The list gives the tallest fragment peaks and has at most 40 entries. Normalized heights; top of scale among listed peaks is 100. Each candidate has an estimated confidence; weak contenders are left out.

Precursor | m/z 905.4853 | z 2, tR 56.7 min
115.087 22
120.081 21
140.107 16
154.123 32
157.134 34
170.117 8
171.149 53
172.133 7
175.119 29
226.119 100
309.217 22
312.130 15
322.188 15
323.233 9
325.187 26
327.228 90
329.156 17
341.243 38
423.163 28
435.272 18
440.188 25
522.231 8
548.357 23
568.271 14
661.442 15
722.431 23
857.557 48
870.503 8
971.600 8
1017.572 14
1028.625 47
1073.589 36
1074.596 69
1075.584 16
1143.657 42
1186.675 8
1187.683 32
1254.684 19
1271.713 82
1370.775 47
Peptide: [+43.0058]-GNPQVQDGNPVILLFR, 60%
Measured neutral mass: 1808.956 Da
Explained peaks:
115.087 22 ?
120.081 21 imm F
140.107 16 ?
154.123 32 ?
157.134 34 ?
170.117 8 ?
171.149 53 ?
172.133 7 ?
175.119 29 y1
226.119 100 PQ internal
309.217 22 ?
312.130 15 b3
322.188 15 y2
323.233 9 ?
325.187 26 PQV internal
327.228 90 ?
329.156 17 ?
341.243 38 ?
423.163 28 b4-NH3
435.272 18 y3
440.188 25 b4
522.231 8 b5-NH3
548.357 23 y4
568.271 14 PQVQD internal
661.442 15 y5
722.431 23 ?
857.557 48 y7
870.503 8 ?
971.600 8 y8
1017.572 14 ?
1028.625 47 y9
1073.589 36 ?
1074.596 69 ?
1075.584 16 ?
1143.657 42 y10
1186.675 8 ?
1187.683 32 ?
1254.684 19 y11-NH3
1271.713 82 y11
1370.775 47 y12

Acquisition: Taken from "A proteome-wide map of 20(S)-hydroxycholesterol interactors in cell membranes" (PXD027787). Organism of origin: Mus musculus. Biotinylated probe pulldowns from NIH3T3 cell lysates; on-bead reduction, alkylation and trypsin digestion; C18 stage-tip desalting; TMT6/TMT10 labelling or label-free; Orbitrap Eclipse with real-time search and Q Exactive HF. Recorded for this sample: strain: NIH3T3; material: cell lysate; extract: biotinylated 20(S)-hydroxycholesterol probe pulldown. Proteins were cut into peptides with trypsin. Ions fragmented via HCD.